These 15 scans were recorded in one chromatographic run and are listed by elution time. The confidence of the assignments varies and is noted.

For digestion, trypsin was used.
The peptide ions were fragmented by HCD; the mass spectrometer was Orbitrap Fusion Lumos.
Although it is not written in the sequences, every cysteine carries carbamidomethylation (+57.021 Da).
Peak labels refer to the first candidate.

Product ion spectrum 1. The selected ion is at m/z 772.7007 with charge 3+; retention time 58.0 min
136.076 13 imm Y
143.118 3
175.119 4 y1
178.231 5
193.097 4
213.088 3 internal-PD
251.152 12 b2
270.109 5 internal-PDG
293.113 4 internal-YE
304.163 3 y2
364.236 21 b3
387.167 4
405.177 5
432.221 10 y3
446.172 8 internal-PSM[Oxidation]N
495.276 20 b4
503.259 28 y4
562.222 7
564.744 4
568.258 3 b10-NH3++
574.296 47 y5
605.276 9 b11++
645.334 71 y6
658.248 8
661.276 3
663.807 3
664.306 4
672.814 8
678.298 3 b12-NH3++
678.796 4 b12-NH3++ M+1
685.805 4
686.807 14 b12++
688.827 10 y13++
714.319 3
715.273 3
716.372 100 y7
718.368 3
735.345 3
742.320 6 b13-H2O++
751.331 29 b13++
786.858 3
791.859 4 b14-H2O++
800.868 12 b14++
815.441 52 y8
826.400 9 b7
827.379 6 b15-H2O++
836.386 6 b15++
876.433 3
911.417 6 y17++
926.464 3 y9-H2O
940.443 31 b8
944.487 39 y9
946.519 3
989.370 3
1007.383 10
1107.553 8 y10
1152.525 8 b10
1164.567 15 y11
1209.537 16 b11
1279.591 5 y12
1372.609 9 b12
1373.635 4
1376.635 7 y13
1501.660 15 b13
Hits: {"IHIMPSM[Oxidation]NPDGYEVAAAAQER": "99%"}
Mods: oxidation on M7
Elemental formula: C98H154N28O33S2
Mass error: +5.5 ppm

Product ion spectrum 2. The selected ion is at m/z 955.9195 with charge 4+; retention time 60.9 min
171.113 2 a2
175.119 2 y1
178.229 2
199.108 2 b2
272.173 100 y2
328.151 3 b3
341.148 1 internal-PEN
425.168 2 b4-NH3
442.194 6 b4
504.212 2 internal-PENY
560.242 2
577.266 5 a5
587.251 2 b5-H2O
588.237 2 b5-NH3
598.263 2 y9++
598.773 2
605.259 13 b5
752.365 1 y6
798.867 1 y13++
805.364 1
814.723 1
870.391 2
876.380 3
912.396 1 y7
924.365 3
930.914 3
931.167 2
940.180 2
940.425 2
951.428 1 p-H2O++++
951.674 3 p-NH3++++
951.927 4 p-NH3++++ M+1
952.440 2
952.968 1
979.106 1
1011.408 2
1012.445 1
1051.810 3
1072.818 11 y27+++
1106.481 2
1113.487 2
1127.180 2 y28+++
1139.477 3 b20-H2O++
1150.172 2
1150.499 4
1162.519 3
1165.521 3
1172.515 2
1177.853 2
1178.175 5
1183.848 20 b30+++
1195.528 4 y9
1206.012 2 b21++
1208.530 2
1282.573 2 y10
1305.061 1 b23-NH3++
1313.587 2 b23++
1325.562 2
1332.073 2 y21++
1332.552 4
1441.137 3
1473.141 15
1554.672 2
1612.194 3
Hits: {"TPENYPNAGLTM[Oxidation]NYCRNPDADKSPWCYTTDPR": "90%"}
Mods: oxidation on M12
Elemental formula: C162H238N46O56S3
Mass error: +3.6 ppm

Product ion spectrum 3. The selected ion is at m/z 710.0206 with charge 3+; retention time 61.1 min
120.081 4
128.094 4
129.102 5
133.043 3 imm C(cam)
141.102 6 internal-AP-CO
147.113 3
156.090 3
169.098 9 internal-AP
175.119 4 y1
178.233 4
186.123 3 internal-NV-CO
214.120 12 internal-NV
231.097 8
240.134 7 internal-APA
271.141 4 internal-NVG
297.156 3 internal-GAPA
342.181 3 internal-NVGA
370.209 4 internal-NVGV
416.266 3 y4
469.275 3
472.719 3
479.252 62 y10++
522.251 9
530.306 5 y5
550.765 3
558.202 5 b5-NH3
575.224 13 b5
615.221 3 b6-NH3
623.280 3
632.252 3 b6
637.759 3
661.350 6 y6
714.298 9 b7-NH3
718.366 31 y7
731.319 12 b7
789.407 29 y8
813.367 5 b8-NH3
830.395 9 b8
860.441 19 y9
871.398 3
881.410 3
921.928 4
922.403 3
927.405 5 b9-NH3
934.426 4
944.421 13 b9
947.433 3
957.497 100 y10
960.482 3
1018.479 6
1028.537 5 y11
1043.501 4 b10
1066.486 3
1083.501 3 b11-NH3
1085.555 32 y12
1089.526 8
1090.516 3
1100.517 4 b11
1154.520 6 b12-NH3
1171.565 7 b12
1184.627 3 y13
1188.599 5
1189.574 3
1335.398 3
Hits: {"SNCNVGVVNVGAPAAGMNAAVR": "98%"}
Mods: only the fixed ones
Elemental formula: C86H146N30O29S2
Mass error: +4.1 ppm

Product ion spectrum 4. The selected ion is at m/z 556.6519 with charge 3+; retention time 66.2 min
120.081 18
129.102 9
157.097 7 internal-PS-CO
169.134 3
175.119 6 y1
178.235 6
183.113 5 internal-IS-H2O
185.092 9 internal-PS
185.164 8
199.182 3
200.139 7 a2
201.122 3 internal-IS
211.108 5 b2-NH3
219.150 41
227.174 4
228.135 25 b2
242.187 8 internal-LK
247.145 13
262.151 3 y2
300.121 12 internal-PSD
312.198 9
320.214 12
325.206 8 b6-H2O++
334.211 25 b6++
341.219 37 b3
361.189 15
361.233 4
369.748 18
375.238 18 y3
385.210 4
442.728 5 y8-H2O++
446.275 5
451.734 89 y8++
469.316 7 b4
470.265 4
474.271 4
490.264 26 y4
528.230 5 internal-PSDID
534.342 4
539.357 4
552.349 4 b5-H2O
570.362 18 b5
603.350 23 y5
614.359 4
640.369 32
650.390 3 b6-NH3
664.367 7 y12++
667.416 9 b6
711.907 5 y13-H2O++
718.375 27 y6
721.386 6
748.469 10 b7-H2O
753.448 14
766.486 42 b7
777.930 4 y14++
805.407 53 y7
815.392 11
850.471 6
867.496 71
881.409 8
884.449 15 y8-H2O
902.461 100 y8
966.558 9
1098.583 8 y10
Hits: {"LNLKTPVPSDIDISR": "99%"}
Mods: none
Elemental formula: C73H126N20O24
Mass error: +5.1 ppm
Probably mixed in: FVNLGIEPPK [z=2] - b2 247.145, b3 361.189, y4 470.265, b4 474.271, y6 640.369, y7 753.448, y8 867.496, y9 966.558

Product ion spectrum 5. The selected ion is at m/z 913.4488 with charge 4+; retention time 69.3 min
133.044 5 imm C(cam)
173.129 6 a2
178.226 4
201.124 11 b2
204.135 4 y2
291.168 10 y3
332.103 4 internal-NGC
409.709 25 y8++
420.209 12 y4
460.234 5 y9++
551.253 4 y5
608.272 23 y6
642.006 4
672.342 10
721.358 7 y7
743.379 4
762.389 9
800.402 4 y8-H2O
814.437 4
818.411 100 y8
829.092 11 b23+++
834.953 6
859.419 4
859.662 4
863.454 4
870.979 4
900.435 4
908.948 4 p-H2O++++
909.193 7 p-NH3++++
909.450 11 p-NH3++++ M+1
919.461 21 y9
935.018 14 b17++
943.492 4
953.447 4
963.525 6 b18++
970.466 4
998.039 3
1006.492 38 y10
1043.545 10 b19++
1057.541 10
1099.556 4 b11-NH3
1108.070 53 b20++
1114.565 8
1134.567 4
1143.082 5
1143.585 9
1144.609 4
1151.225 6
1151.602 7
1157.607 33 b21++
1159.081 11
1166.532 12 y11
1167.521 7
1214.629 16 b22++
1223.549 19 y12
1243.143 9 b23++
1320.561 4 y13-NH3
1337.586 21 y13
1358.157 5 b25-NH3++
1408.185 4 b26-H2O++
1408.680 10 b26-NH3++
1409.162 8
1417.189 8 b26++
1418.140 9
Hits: {"ISPTGSYNKPALRLELQGCEVNGCSTPLGMESGK": "99%"}
Mods: only the fixed ones
Elemental formula: C153H252N44O53S3
Mass error: +3.4 ppm

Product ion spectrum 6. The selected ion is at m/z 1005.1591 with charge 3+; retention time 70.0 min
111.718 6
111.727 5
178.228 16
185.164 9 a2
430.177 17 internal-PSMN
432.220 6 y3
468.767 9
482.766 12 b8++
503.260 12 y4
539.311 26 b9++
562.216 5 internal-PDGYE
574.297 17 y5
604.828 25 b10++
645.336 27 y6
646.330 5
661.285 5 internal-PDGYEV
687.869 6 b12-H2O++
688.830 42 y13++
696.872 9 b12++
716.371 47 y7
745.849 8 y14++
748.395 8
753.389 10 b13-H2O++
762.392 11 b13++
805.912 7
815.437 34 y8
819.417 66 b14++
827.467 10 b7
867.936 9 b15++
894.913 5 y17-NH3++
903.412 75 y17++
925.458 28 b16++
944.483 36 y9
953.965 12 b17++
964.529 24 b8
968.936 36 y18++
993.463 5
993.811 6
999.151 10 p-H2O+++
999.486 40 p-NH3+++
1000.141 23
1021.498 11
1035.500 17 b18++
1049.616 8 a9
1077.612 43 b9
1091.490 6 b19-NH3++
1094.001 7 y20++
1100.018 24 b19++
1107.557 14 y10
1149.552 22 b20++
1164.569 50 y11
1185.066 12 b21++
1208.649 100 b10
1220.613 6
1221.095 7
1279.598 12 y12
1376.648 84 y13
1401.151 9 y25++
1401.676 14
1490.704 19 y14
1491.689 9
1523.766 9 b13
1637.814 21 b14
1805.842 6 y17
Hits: {"LVEDTRIHIMPSMNPDGYEVAAAAQER": "99%"}
Mods: none
Elemental formula: C128H205N37O43S2
Mass error: +4.0 ppm

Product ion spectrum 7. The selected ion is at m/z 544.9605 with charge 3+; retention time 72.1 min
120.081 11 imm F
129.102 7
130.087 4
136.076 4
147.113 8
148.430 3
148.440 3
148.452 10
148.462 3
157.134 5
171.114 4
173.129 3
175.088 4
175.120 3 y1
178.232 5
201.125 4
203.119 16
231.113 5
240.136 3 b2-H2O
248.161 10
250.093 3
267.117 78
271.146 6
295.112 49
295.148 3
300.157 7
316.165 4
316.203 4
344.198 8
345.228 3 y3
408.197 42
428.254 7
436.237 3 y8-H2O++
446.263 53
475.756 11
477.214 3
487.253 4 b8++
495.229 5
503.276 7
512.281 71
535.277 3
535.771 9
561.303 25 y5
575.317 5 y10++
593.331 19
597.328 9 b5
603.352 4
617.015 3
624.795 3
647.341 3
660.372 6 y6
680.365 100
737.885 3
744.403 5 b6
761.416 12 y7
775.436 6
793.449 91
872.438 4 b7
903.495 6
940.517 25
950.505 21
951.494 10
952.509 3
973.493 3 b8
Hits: {"KEPELFQTVSEGLR": "90%"}
Mods: none
Elemental formula: C72H117N19O24
Mass error: +4.8 ppm
Probably mixed in: M[Oxidation]FLSFPTTK [z=2] - y1 147.113, y2 248.161, b2 295.112, b3 408.197, y4 446.263, b4 495.229, y5 593.331, y6 680.365, y7 793.449, y8 940.517

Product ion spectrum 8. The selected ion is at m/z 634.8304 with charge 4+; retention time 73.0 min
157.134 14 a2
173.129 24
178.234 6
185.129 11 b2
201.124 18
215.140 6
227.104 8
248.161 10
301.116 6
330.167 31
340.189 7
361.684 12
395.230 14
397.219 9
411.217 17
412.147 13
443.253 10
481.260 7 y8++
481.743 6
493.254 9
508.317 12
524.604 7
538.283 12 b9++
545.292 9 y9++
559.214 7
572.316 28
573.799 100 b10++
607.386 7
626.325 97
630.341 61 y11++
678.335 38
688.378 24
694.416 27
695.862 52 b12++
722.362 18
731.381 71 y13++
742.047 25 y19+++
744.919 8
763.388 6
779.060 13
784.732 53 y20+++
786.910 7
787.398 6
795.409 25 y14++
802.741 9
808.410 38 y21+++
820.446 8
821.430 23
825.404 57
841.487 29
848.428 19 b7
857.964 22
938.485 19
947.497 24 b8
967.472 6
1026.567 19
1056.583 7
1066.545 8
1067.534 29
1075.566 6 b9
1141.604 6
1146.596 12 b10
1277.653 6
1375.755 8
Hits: {"LAQYRSEVQAMLGQSTEELRAR": "99%"}
Mods: none
Elemental formula: C106H178N34O36S
Mass error: +2.4 ppm
Probably mixed in: QDGQFSVLFTK [z=2] - y2 248.161, b3 301.116, y3 395.230, y4 508.317, y5 607.386, y6 694.416, y7 841.487, y9 1026.567

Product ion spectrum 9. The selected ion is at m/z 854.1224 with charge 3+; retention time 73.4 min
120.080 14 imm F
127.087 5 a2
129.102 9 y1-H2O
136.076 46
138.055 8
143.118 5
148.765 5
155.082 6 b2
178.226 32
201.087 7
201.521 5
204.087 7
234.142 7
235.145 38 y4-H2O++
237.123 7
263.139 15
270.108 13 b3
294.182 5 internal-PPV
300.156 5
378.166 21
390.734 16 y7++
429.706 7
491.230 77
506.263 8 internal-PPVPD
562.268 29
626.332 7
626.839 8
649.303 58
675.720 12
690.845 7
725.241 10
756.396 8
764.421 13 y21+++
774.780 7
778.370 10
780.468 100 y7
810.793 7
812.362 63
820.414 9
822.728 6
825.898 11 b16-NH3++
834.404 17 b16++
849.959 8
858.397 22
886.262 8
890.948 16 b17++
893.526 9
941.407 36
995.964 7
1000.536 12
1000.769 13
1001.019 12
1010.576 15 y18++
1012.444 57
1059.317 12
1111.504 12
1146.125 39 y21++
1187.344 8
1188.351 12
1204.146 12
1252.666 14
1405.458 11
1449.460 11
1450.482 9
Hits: {"GPDPSSPAFRIEDANLIPPVPDKK": "60%", "something unlisted": "40%"}

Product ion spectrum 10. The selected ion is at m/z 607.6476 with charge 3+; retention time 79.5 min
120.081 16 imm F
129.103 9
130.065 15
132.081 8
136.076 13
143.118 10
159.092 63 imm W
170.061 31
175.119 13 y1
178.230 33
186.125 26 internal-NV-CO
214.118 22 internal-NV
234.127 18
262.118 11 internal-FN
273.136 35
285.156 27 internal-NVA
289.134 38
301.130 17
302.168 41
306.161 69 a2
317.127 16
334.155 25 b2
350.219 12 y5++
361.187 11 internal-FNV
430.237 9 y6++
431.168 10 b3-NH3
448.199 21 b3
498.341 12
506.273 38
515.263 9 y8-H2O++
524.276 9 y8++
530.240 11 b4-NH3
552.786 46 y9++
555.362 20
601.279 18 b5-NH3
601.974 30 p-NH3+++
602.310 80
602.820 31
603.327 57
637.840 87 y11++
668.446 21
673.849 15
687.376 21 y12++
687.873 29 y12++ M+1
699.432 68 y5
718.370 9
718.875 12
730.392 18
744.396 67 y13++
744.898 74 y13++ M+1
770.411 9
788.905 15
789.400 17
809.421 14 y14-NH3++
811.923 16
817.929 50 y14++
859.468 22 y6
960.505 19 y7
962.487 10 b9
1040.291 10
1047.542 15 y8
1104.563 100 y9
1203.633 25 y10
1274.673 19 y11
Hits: {"WFNVAVGSTCPWLKR": "99%"}
Mods: only the fixed ones
Elemental formula: C85H125N23O20S
Mass error: +1.0 ppm

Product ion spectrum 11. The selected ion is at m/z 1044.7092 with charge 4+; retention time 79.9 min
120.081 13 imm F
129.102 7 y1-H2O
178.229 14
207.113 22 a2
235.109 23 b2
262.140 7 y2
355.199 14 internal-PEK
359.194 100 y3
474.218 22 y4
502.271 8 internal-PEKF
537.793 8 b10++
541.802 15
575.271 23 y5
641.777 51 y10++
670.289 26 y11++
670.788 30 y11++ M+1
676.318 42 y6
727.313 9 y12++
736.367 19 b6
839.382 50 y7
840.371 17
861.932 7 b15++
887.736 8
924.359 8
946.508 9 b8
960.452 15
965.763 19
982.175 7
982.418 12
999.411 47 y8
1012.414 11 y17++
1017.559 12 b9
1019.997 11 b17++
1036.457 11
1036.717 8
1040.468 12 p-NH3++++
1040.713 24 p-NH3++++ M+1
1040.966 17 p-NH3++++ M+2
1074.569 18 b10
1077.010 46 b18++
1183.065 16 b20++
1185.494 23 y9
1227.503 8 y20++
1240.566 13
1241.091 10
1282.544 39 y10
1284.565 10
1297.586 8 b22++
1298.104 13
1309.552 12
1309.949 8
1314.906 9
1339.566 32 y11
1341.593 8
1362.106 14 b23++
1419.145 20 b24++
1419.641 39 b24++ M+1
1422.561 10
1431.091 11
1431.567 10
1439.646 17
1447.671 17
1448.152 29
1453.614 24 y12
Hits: {"FSPEKFPLAGLEENYCRNPDNDENGPWCYTTDPDK": "99%"}
Mods: only the fixed ones
Elemental formula: C182H259N47O63S2
Mass error: +3.1 ppm

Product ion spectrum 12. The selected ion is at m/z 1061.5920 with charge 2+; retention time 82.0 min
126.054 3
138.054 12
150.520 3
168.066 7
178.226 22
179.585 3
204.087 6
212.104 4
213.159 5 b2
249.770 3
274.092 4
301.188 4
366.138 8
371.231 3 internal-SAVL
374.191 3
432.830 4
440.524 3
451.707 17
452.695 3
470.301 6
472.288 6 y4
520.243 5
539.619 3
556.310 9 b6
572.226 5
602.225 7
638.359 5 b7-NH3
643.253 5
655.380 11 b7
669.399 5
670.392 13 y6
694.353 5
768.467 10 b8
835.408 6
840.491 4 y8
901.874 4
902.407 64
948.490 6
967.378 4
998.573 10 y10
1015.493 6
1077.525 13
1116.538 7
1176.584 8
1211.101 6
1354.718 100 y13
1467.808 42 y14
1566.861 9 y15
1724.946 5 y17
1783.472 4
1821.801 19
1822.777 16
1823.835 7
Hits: {"VIGQSAVLPCVASGLPTPSIR": "90%"}
Mods: only the fixed ones
Elemental formula: C93H160N26O28S
Mass error: +3.7 ppm

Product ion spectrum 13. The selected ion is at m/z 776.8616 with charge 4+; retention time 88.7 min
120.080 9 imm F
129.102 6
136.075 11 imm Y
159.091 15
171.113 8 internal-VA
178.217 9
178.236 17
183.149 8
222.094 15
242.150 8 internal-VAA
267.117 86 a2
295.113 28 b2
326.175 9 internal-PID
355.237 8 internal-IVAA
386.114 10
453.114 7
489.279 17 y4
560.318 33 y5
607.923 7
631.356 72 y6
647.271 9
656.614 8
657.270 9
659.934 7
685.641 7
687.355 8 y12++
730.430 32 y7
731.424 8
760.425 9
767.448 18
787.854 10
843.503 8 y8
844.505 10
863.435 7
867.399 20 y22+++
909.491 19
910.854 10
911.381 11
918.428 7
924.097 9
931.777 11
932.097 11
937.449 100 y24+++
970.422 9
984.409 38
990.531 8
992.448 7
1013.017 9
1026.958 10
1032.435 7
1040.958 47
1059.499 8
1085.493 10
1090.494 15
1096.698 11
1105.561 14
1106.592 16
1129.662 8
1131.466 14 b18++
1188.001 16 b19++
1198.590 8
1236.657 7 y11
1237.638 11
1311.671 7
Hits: {"MYPIDFEKDDDTNFHMDFIVAASNLR": "90%"}
Mods: none
Elemental formula: C138H202N34O44S2
Mass error: +3.8 ppm

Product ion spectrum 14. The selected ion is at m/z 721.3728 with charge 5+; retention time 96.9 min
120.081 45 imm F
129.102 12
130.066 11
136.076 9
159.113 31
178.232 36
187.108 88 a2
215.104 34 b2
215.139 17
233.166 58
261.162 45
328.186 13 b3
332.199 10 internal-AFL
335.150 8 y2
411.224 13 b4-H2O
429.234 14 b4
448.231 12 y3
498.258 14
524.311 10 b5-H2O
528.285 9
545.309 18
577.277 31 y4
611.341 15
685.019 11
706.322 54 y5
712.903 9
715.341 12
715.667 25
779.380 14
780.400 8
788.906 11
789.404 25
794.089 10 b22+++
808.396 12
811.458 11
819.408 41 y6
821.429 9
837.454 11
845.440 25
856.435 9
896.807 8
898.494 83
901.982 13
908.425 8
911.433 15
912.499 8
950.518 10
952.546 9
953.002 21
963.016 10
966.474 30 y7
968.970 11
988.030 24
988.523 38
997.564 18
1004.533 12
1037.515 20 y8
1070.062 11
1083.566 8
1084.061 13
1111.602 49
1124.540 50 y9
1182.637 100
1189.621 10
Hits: {"DVLTIIEKPTGSKQPAGCLENQVSAFLEEICR": "90%"}
Mods: only the fixed ones
Elemental formula: C155H256N42O52S2
Mass error: +4.3 ppm

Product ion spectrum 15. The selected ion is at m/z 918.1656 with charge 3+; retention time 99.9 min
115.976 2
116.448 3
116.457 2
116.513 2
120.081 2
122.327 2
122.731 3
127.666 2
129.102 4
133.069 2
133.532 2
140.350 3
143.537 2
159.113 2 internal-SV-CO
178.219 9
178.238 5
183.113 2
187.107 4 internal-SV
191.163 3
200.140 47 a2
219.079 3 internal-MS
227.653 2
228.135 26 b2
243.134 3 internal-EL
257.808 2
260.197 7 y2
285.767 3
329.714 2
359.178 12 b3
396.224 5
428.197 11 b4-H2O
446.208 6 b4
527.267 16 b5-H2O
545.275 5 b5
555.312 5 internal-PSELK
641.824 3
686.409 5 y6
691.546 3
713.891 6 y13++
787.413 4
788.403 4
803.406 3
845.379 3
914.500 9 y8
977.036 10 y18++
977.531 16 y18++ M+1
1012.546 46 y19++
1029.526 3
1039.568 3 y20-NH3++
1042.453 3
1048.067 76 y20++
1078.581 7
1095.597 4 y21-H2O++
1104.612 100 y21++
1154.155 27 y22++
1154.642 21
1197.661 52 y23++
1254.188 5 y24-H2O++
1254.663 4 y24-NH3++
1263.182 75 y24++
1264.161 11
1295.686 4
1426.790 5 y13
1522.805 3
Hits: {"NIMSVLAADNLLAGLRGEPMPSELKL": "90%"}
Mods: none
Elemental formula: C120H206N32O37S2
Mass error: +3.1 ppm